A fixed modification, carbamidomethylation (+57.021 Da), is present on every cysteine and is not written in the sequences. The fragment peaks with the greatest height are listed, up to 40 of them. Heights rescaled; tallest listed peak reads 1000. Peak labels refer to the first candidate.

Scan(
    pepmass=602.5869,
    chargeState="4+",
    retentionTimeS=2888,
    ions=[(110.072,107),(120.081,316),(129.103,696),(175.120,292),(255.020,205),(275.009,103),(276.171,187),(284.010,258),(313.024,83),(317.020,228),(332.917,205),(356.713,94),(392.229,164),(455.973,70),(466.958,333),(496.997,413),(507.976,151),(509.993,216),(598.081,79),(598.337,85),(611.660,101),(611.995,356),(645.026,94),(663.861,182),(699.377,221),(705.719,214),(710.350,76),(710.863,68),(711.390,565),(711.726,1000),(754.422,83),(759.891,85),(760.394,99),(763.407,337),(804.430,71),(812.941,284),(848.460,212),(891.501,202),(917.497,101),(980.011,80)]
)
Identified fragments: 110.072 -> immonium H | 120.081 -> immonium F | 175.120 -> y1 | 276.171 -> b2 | 356.713 -> b6++ | 392.229 -> b7++ | 598.081 -> prec-H2O++++ | 598.337 -> prec-H2O++++ M+1 | 611.660 -> y15+++ | 663.861 -> y10++ | 699.377 -> y11++ | 711.390 -> y18+++ | 711.726 -> y18+++ M+1 | 763.407 -> y12++ | 804.430 -> y13-NH3++ | 812.941 -> y13++ | 848.460 -> y14++
Top candidate: FKSIVHAVQAGIFVERMYRR (confidence 90%)
PTMs: none
Formula: C110H175N33O26S
Calculated mass: 2406.3107 Da
Error: +3.2 ppm
Bond coverage: 8 of 19
From protein: Dual specificity calcium/calmodulin-dependent 3',5'-cyclic nucleotide phosphodiesterase 1C (PDE1C, Q14123)
Protein positions: 127-146
Precursor neutral mass: 2406.318 Da
Residues the ladder does not order: F1-K2, S3-V5, G11-R19

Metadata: The sample was taken from Homo sapiens. The proteins underwent trypsin digestion. Fragmentation: HCD.